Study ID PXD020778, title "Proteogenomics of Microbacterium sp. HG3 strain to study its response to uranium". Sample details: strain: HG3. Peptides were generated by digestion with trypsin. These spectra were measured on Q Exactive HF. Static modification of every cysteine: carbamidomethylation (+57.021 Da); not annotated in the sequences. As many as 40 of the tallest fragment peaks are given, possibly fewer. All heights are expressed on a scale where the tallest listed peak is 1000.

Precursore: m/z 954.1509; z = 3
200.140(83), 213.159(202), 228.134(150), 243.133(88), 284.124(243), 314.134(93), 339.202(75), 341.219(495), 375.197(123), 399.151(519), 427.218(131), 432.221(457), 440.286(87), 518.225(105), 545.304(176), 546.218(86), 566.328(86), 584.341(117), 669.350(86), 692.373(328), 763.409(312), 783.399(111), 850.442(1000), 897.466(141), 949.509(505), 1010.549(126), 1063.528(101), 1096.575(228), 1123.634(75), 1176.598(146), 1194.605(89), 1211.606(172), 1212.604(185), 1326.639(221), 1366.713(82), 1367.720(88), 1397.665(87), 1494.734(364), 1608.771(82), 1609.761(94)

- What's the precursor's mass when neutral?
  2859.431 Da, which is the difference m/z − 1.00728 multiplied by 3.

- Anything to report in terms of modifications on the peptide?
  None.

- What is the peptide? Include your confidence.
  IVQVGSPSEIIENPADDFVSAFIGAER - 99%

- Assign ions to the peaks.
  * 200.140 = int. VQ-28
* 213.159 = b2
* 228.134 = int. VQ
* 243.133 = int. EI
* 284.124 = int. PAD
* 314.134 = int. PSE
* 341.219 = b3
* 375.197 = y3
* 399.151 = int. PADD
* 427.218 = int. PSEI
* 432.221 = y4
* 440.286 = b4
* 545.304 = y5
* 546.218 = int. PADDF
* 566.328 = b6-18
* 584.341 = b6
* 692.373 = y6
* 763.409 = y7
* 850.442 = y8
* 897.466 = b9
* 949.509 = y9
* 1010.549 = b10
* 1096.575 = y10
* 1123.634 = b11
* 1211.606 = y11
* 1212.604 = y11 iso1
* 1326.639 = y12
* 1366.713 = b13
* 1367.720 = b13 iso1
* 1397.665 = y13
* 1494.734 = y14
* 1608.771 = y15
* 1609.761 = y15 iso1

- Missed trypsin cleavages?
  No missed cleavages.